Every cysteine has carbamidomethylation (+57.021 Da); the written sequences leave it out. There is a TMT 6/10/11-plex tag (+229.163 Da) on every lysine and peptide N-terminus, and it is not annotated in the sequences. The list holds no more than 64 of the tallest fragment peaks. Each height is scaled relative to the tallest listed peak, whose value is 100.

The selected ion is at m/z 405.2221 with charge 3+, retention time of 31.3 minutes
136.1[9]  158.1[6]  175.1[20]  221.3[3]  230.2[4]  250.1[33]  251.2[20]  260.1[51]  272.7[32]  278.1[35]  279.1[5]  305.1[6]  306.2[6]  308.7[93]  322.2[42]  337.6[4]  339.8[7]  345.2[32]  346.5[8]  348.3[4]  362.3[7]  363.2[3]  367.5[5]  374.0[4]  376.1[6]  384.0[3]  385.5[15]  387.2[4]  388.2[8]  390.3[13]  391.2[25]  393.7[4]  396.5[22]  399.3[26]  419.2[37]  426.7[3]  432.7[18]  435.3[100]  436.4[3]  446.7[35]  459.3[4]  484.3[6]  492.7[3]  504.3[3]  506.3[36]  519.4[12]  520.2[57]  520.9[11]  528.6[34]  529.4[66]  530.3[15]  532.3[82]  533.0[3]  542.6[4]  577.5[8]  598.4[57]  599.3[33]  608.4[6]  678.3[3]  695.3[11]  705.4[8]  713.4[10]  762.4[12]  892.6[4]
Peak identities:
m/z 136.1: imm(Y)
m/z 158.1: y1-NH3
m/z 175.1: y1
m/z 305.1: y2-NH3
m/z 308.7: b3 2+
m/z 322.2: y2
m/z 345.2: b1
m/z 390.3: b4 2+
m/z 399.3: precursor-H2O 3+
m/z 435.3: y3
m/z 436.4: y3 M+1
m/z 446.7: b5 2+
m/z 484.3: b2-NH3
m/z 520.2: b6 2+
m/z 598.4: y4
m/z 713.4: y5
m/z 762.4: b4-NH3
m/z 892.6: b5
Leading candidate: DRDYLFR
P(correct): 99%
Other candidates: none
PTMs: only the fixed ones; Theoretical neutral mass: 1212.6454 Da; Share of listed intensity explained: 43%; Bonds covered: 6 of 6; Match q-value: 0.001; From protein: Methionine synthase reductase (MTRR, Q9UBK8); Organism: Homo sapiens; Neutral mass: 1212.644 Da; Residues whose order the peaks leave open: none

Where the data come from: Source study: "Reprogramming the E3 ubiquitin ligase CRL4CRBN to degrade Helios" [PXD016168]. Sample: Homo sapiens. Recorded for this sample: run type: fraction series; strain: Jurkat; material: cells; health: T-cell acute lymphoblastic leukemia cell line; time: 4 hours; tmt channels: vehicle (DMSO) x3, ALV1 1 µM, ALV2 1 µM; fraction: 4. Digestion: trypsin. Data were collected with CID fragmentation on Orbitrap Fusion Lumos. Fragments were measured at unit resolution, so match them within 0.5 m/z.